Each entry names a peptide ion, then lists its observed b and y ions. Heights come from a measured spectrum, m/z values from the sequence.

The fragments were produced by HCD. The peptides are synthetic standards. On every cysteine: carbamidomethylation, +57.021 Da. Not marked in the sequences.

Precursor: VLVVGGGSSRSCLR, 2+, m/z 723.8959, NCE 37
(175.119, 356) y1, (213.160, 1000) b2, (288.203, 23) y2,
(312.228, 357) b3, (448.234, 21) y3, (518.751, 25) y10++,
(535.266, 72) y4, (568.285, 155) y11++, (617.820, 191) y12++,
(674.362, 182) y13++, (979.474, 106) y9, (1036.495, 115) y10,
(1135.564, 98) y11, (1159.589, 26) b12, (1272.673, 35) b13

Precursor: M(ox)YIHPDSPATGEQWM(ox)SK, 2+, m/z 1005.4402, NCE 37
(147.113, 141) y1, (234.145, 349) y2, (311.106, 755) b2,
(381.180, 325) y3, (424.190, 1000) b3, (561.249, 375) b4,
(567.260, 195) y4, (658.285, 58) b12++, (695.318, 93) y5,
(773.329, 107) b6, (793.849, 32) y14++, (860.361, 106) b7,
(881.382, 75) y7, (982.430, 91) y8, (1028.451, 104) b9,
(1129.498, 49) b10, (1150.520, 75) y10, (1186.520, 44) b11,
(1237.552, 95) y11, (1315.562, 82) b12, (1352.579, 58) y12,
(1443.621, 78) b13, (1449.631, 177) y13

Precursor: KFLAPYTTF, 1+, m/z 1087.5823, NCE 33
(166.086, 22) y1, (267.134, 85) y2, (276.171, 42) b2,
(368.182, 166) y3, (389.255, 68) b3, (460.292, 694) b4,
(531.245, 37) y4, (557.345, 52) b5, (628.298, 1000) y5,
(699.335, 222) y6, (720.408, 137) b6, (812.419, 22) y7,
(821.456, 152) b7, (922.503, 130) b8

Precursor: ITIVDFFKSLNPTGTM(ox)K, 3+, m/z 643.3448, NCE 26
(147.113, 12) y1, (215.139, 533) b2, (294.148, 17) y2,
(325.663, 129) y6++, (328.223, 80) b3, (382.684, 34) y7++,
(395.196, 5) y3, (427.292, 64) b4, (452.217, 45) y4,
(542.318, 34) b5, (546.790, 55) y10++, (553.265, 26) y5,
(620.324, 121) y11++, (639.858, 12) b11++, (650.318, 319) y6,
(689.387, 6) b6, (693.858, 229) y12++, (751.371, 838) y13++,
(764.361, 112) y7, (800.906, 981) y14++, (857.448, 1000) y15++,
(877.445, 32) y8, (907.971, 467) y16++, (964.477, 112) y9,
(1051.582, 27) b9, (1092.572, 32) y10, (1164.666, 20) b10,
(1239.640, 13) y11, (1278.709, 18) b11

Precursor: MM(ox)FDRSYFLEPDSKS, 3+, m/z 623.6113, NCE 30
(106.050, 109) y1, (234.145, 141) y2, (267.132, 241) y5++,
(279.083, 175) b2, (321.177, 346) y3, (349.143, 37) b5++,
(392.659, 54) b6++, (426.152, 30) b3, (436.204, 100) y4,
(474.191, 130) b7++, (533.257, 1000) y5, (547.725, 141) b8++,
(586.777, 61) y10++, (662.299, 180) y6, (664.828, 44) y11++,
(722.341, 51) y12++, (775.383, 157) y7, (784.312, 62) b6,
(869.393, 104) y14++, (922.452, 108) y8, (947.375, 256) b7,
(1094.443, 290) b8, (1207.527, 102) b9, (1336.570, 102) b10

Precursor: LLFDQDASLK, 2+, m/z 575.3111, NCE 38
(147.113, 542) y1, (227.175, 504) b2, (260.197, 181) y2,
(347.229, 418) y3, (418.266, 428) y4, (533.293, 237) y5,
(617.329, 58) b5, (661.352, 342) y6, (776.378, 678) y7,
(923.447, 1000) y8, (1036.531, 157) y9

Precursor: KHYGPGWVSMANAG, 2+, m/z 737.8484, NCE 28
(147.076, 122) y2, (261.119, 328) y3, (266.161, 254) b2,
(332.156, 160) y4, (413.703, 48) b7++, (429.224, 189) b3,
(463.197, 133) y5, (486.246, 158) b4, (506.754, 344) b9++,
(550.229, 94) y6, (572.274, 347) b10++, (607.792, 733) b11++,
(640.320, 106) b6, (649.297, 67) y7, (664.814, 1000) b12++,
(700.332, 961) b13++, (826.399, 380) b7, (925.468, 556) b8,
(989.451, 47) y10, (1012.500, 242) b9, (1046.472, 81) y11,
(1143.540, 244) b10, (1214.578, 326) b11

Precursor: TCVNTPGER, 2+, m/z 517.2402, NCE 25
(175.119, 105) y1, (262.086, 776) b2, (361.154, 187) b3,
(458.236, 540) y4, (466.716, 225) y8++, (475.197, 105) b4,
(559.283, 192) y5, (576.245, 91) b5, (673.326, 833) y6,
(772.395, 1000) y7